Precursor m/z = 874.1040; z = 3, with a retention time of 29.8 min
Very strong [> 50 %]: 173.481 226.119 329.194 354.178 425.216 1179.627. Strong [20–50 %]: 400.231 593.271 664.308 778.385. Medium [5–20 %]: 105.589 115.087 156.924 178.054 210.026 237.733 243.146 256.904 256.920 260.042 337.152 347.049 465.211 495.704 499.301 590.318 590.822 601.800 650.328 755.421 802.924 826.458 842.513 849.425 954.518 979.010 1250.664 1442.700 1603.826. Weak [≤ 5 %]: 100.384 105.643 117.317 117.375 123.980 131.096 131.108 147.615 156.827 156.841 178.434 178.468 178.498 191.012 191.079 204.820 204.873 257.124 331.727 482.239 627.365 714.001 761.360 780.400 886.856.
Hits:
1) (-17.03)-QQPQQAPQQPQQAPQQAQQVAPGR [99%]
Elemental formula: C110H174N38O37
Precursor error: -0.0 ppm
Bonds covered: 15 of 23
Protein: Cell division protein FtsZ (ftsZ, Q728V3)
Protein's organism: Nitratidesulfovibrio vulgaris
Precursor neutral mass: 2619.290 Da
Matched peaks: {"int(APG)": 226.119, "y3": 329.194, "b3": 337.152, "int(QPQ)": 354.178, "y4": 400.231, "int(PQQA)": 425.216, "b4": 465.211, "int(QPQQ)": 482.239, "y5": 499.301, "y11++": 590.318, "b5": 593.271, "y6": 627.365, "int(PQQAPQ)": 650.328, "b6": 664.308, "y7": 755.421, "b7": 761.360, "y8": 826.458, "y9": 954.518, "y18++": 979.010, "y11": 1179.627, "y12": 1250.664, "y15": 1603.826}

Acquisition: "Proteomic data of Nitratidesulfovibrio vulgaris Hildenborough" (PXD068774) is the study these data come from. Source species: Nitratidesulfovibrio vulgaris str. Hildenborough. Sample details: strain: Hildenborough DSM 644; material: whole cell pellet; treatment: no sulfamethoxazole; dose: 0 µM; medium: hydrogen, acetate, sulfate; time: day 31, late stationary phase; extract: tryptic digest of crude extract. Digestion of the proteins employed trypsin. MS instrument: Orbitrap Fusion | fragmentation: HCD.